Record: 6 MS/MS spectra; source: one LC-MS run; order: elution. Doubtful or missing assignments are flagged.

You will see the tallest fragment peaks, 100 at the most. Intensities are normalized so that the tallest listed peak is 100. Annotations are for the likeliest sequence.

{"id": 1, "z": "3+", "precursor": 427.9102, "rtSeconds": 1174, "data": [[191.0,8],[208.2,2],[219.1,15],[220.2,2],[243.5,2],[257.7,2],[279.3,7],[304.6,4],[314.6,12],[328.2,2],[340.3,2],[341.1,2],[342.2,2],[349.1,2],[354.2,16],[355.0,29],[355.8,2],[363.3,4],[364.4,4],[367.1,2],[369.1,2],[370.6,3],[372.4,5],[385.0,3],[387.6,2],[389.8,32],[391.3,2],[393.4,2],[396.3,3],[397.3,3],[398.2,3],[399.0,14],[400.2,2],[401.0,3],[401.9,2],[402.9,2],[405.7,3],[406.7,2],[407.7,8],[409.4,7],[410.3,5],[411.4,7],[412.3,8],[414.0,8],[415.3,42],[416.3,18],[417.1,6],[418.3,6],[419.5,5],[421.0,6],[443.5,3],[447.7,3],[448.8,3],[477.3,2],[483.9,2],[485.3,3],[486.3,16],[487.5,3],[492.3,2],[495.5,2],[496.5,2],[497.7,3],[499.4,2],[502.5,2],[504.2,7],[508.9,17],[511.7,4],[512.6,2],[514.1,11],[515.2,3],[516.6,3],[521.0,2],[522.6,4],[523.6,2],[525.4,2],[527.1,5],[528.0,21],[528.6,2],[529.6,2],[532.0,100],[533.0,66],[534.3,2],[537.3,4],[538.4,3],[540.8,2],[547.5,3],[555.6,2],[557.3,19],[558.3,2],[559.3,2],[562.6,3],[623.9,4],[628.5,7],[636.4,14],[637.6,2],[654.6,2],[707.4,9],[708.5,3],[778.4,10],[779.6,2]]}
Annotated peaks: 415.3: y3 +PK(carb)K, 486.3: y4 +A, 557.3: y5 +A, 628.5: y6 +A, 314.6: y6++, 399.0: b8++, 636.4: b6-H2O, 707.4: b7-H2O, 354.2: b7-H2O++, 778.4: b8-H2O, 389.8: b8-H2O++, 558.3: y5 13C, 708.5: b7-H2O 13C, 779.6: b8-H2O 13C
Best candidate: EEKPAVAAAPK(carb)K [85%]
Mods: carbamylation on K11
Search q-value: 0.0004
Precursor neutral mass: 1280.709 Da

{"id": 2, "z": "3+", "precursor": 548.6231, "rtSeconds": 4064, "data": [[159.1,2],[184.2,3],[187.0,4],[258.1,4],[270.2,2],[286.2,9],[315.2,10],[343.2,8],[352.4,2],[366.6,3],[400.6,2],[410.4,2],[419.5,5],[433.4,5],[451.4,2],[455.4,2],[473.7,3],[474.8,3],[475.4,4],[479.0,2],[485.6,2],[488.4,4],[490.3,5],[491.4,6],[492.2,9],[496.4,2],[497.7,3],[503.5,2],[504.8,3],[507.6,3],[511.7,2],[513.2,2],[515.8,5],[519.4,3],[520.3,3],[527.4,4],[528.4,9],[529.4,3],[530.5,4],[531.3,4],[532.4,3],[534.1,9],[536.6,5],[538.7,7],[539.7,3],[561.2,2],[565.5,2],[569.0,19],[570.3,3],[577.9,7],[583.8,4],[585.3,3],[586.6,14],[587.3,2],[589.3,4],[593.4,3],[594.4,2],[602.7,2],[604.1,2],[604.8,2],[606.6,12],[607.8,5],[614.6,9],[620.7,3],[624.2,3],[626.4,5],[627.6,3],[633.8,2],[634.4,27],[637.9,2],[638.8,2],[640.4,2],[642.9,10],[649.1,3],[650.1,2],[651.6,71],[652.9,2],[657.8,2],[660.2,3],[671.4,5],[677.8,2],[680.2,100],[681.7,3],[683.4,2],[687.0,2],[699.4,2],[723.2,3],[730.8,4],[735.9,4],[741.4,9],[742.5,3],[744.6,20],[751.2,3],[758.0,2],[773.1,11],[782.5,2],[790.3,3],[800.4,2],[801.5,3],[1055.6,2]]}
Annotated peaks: none made
Best candidate: no peptide assigned
Precursor neutral mass: 1642.847 Da

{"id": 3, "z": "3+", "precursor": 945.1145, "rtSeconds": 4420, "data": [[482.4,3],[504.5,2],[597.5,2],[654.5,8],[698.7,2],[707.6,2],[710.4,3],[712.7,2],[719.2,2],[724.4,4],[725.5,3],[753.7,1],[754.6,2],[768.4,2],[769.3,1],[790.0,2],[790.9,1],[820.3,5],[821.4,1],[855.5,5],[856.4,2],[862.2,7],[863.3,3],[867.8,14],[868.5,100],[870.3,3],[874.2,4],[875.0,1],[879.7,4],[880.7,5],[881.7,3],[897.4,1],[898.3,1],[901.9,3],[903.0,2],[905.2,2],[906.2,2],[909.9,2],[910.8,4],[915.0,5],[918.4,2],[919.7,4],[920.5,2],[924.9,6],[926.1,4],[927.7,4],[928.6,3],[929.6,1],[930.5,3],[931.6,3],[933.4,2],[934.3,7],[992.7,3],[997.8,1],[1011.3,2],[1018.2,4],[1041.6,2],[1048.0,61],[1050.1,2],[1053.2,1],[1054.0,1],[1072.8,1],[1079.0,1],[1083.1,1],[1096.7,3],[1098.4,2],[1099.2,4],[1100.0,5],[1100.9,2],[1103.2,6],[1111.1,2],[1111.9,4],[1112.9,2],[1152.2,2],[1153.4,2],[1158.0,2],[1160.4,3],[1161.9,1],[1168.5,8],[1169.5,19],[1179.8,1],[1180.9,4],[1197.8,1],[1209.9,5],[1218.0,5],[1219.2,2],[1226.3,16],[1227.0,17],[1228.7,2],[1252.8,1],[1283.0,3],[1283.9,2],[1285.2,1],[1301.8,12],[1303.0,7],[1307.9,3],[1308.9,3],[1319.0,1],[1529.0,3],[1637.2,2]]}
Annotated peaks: 880.7: y8, 933.4: y17++, 1168.5: y21++, 724.4: b7, 881.7: y8 13C
Best candidate: EAALNNQ(-nh3)PM(ox)QVMAEPSNEPAPALFHK [20%]; else EAALNNQPM(ox)Q(-nh3)VMAEPSNEPAPALFHK [10%]
Precursor neutral mass: 2832.322 Da

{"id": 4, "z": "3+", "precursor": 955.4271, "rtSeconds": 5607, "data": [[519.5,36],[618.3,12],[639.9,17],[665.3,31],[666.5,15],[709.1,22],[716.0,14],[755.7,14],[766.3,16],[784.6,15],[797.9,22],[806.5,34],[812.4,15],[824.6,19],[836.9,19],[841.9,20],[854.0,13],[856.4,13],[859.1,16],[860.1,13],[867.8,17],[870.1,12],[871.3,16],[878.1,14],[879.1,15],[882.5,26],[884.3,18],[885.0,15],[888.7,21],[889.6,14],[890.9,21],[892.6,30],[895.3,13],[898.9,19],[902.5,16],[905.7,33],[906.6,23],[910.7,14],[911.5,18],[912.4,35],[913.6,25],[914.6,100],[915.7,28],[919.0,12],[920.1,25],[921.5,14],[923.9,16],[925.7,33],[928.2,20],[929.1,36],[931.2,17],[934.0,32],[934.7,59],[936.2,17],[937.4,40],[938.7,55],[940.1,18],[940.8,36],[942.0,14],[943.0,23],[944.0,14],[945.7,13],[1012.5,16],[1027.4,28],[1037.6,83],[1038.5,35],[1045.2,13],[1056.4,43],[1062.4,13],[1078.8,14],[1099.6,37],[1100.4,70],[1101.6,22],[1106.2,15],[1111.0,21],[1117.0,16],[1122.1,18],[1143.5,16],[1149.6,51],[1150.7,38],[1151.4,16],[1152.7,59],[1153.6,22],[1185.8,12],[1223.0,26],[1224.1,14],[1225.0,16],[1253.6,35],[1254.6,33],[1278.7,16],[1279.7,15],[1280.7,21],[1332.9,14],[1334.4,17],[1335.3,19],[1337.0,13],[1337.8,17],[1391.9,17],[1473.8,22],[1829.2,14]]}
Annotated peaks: 665.3: y5, 812.4: y6 +F, 940.8: y7 +Q, 1037.6: y8 +P, 519.5: y8++, 1152.7: y9 +D, 1253.6: y10 +T, 709.1: y11++ +Y, 1473.8: y12 +G, 1056.4: y17++, 1278.7: b10, 639.9: b10++, 806.5: b13++ +LGY, 914.6: b15++ +TD, 1027.4: b17++ +PQ, 1100.4: b18++ +F, 1151.4: b19++ +T, 882.5: b7-H2O, 716.0: b12-H2O++, 905.7: b15-H2O++, 666.5: y5 13C, 942.0: y7 13C, 1038.5: y8 13C, 1153.6: y9 13C, 1254.6: y10 13C, 1279.7: b10 13C
Best candidate: LDWSHNFTNM(diox)LGYTDPQFTELM(ox)R [45%]; else LDW(diox)SHNFTNMLGYTDPQFTELM(ox)R [40%]
Precursor neutral mass: 2863.259 Da

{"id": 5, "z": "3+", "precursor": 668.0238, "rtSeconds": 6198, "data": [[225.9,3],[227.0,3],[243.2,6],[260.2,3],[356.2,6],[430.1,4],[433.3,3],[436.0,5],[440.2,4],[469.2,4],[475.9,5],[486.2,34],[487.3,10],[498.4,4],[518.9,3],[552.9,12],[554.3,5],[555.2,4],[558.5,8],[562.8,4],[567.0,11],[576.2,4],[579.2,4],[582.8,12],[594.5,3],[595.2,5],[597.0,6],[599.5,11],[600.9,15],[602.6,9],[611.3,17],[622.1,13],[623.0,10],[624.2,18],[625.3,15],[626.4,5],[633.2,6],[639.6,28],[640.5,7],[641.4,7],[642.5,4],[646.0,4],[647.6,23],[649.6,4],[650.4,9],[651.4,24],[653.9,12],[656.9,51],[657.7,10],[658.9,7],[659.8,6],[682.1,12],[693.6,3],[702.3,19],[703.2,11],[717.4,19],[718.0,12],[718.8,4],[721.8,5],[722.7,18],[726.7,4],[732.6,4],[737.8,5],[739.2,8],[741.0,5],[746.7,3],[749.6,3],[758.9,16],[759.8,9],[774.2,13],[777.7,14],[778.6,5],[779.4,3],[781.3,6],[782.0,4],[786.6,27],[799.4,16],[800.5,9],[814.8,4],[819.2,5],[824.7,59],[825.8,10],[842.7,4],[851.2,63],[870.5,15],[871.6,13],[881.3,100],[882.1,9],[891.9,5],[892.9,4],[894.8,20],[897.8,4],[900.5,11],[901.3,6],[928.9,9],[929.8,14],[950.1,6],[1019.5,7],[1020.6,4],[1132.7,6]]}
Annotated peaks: 260.2: y2 +LK, 486.2: y4 +PE, 599.5: y5 +I, 799.4: y7 +EA, 870.5: y8 +A, 622.1: y11++ +KMI, 824.7: y14++ +FEE, 1019.5: b8, 567.0: b9++ +I, 602.6: b10++ +A, 702.3: b12++ +EA, 758.9: b13++ +I, 928.9: b16++ +PEL, 487.3: y4 13C, 800.5: y7 13C, 1020.6: b8 13C
Best candidate: (carb)-ITPFEEKMIAEAIPELK [40%]; else ITPFEEK(carb)MIAEAIPELK [35%]
Precursor neutral mass: 2001.050 Da

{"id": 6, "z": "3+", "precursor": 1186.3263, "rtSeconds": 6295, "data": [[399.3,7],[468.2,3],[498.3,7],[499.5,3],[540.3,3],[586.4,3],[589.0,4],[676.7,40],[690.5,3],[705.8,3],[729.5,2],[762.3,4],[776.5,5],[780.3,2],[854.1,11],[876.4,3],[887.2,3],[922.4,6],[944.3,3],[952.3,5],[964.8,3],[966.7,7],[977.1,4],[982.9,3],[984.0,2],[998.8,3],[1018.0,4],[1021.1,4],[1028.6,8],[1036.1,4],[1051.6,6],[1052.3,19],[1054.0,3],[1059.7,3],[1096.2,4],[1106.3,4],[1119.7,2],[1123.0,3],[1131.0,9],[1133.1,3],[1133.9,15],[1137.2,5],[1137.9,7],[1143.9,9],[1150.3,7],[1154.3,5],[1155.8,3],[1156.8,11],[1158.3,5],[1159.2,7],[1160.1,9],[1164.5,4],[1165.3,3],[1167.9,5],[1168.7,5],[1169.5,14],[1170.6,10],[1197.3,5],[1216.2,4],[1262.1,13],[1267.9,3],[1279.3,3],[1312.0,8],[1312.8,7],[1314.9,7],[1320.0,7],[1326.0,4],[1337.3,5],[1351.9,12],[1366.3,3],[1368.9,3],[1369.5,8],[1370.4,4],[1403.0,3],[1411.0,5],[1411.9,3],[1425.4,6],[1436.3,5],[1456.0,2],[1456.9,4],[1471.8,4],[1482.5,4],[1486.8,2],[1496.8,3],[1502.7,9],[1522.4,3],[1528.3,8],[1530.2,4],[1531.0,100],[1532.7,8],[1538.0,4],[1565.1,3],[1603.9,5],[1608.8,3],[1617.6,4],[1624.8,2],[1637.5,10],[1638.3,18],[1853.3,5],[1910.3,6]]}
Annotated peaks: 586.4: y5, 1351.9: y13, 676.7: y13++, 1051.6: y21++, 1133.1: y22++ +Y, 1197.3: y23++ +Q, 1262.1: y24++ +E, 1368.9: y26++ +LT, 1425.4: y27++ +L, 1637.5: y31++, 399.3: b3 +(cam)-LLD, 498.3: b4 +V, 1456.0: b12, 690.5: b6-H2O, 499.5: b4 13C
Best candidate: (cam)-LLDVPILLTEQYPEGLGPTVPELGAQGIRPVSK [30%]
Precursor neutral mass: 3555.957 Da

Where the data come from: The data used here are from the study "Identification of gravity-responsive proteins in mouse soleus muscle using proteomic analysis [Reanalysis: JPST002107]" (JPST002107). Organism: Mus musculus. Sample conditions: strain: C57BL/6J; material: soleus muscle; treatment: hypergravity. The proteins were cleaved with trypsin. The data come from LTQ Orbitrap Elite. Expect fragment mass errors of up to 0.5 m/z.